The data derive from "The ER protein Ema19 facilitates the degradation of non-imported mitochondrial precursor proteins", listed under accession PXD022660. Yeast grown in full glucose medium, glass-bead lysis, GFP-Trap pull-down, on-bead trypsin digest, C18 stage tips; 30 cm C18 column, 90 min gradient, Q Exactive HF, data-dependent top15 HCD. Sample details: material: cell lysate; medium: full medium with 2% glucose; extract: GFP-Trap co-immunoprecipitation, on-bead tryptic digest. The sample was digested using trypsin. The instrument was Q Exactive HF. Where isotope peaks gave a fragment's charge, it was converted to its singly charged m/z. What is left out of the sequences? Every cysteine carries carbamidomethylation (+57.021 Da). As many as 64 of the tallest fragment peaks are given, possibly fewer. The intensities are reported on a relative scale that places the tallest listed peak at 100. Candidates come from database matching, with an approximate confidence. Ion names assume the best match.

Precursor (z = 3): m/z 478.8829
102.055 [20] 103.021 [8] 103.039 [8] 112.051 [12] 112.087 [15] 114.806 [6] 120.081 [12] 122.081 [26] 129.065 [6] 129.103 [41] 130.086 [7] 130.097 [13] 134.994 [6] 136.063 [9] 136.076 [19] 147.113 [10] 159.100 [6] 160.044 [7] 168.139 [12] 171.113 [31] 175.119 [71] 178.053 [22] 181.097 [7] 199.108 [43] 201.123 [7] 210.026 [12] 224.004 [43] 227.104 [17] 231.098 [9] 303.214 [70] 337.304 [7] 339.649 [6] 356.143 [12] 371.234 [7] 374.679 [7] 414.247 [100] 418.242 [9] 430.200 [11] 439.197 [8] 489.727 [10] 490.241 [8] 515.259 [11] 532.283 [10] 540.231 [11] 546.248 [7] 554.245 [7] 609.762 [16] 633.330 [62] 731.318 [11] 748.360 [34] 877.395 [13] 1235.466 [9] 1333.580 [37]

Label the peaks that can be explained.
175.12 y1; 303.21 y2; 418.24 y3; 532.28 y4; 633.33 y5; 748.36 y6; 374.68 y6^2; 877.40 y7; 439.20 y7^2; 489.73 y8^2; 554.25 y9^2; 1333.58 y11; 199.11 b2; 515.26 y4-NH3; 731.32 y6-NH3; 430.20 y7-H2O^2; 609.76 y10-H2O^2; 181.10 b2-H2O; 540.23 b5-H2O; 171.11 a2; 227.10 PE internal; 231.10 ET internal; 356.14 PEE internal; 102.06 immonium E; 112.09 immonium R-NH3

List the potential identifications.
TPEETEDTNDKR, 99%

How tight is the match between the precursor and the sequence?
That is an error of -0.1 ppm, since the calculated m/z is 478.8830.